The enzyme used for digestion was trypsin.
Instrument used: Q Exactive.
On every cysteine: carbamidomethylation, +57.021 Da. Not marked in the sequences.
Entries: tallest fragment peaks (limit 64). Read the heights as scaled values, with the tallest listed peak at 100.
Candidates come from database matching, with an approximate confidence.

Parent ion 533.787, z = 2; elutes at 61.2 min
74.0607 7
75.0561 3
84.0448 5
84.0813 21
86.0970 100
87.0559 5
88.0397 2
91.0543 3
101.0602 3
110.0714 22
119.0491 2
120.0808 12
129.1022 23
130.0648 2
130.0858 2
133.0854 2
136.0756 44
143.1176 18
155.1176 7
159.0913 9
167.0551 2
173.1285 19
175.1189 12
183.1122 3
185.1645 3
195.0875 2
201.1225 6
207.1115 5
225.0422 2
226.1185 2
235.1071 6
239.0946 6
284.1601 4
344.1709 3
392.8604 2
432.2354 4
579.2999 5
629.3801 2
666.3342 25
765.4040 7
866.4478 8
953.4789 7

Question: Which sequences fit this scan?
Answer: LSTVSFAWR
Reliability: very high, 99%

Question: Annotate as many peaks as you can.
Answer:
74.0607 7 immonium T
75.0561 3 none
84.0448 5 none
84.0813 21 none
86.0970 100 immonium L/I
87.0559 5 none
88.0397 2 none
91.0543 3 none
101.0602 3 none
110.0714 22 none
119.0491 2 none
120.0808 12 immonium F
129.1022 23 none
130.0648 2 none
130.0858 2 none
133.0854 2 none
136.0756 44 none
143.1176 18 none
155.1176 7 none
159.0913 9 immonium W
167.0551 2 none
173.1285 19 a2
175.1189 12 y1
183.1122 3 b2-H2O
185.1645 3 none
195.0875 2 none
201.1225 6 b2
207.1115 5 int SF-CO
225.0422 2 none
226.1185 2 none
235.1071 6 int SF
239.0946 6 none
284.1601 4 b3-H2O
344.1709 3 y2-NH3
392.8604 2 none
432.2354 4 y3
579.2999 5 y4
629.3801 2 none
666.3342 25 y5
765.4040 7 y6
866.4478 8 y7
953.4789 7 y8

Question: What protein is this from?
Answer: Leucine-rich repeat receptor-like tyrosine-protein kinase PXC3 (PXC3, O22938), residues 844 to 852 (not unique: other genes encoding it, 2).

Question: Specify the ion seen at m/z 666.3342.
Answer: What appears at m/z 666.3342 is y5, namely the last 5 residues (SFAWR), charge 1+.

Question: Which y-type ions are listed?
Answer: y1, y3, y4, y5, y6, y7 and y8.

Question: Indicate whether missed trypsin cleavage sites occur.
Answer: There are none.